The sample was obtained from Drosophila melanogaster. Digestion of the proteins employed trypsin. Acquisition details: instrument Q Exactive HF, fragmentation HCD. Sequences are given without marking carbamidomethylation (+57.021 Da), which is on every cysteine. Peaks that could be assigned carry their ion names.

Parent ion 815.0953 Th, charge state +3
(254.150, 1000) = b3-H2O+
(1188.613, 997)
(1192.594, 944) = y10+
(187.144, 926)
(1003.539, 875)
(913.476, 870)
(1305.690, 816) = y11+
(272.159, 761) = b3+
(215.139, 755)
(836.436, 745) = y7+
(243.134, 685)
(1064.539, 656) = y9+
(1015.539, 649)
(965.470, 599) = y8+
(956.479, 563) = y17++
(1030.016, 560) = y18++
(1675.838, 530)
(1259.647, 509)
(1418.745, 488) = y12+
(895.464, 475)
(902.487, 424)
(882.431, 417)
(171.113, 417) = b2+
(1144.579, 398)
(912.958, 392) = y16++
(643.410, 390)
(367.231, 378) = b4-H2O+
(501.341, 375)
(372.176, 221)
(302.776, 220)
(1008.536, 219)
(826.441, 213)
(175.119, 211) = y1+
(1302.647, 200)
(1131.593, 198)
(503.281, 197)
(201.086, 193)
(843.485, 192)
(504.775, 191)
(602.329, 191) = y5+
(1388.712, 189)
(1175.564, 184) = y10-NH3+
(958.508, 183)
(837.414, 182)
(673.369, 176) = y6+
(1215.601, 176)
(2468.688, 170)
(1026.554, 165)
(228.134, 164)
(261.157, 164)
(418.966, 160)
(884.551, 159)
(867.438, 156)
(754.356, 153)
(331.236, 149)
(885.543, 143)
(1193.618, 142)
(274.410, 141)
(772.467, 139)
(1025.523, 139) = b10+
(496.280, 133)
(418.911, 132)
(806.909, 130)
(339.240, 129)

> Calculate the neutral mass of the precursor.
It is 2442.264 Da, since (m/z − 1.00728) × 3 gives that value.

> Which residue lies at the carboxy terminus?
Arginine (R)

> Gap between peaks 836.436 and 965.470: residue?
The residue matching the gap of 129.034 is glutamate (E), residue mass 129.043.

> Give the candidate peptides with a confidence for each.
AVTIFSPDGHLLQVEYAQEAVR, probability 99%

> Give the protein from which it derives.
Proteasome subunit alpha type-7-1 (Prosalpha4, P22769), residues 8 to 29.

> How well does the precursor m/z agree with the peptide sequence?
The theoretical value, m/z 815.0921, yields a relative error of +4.0 ppm.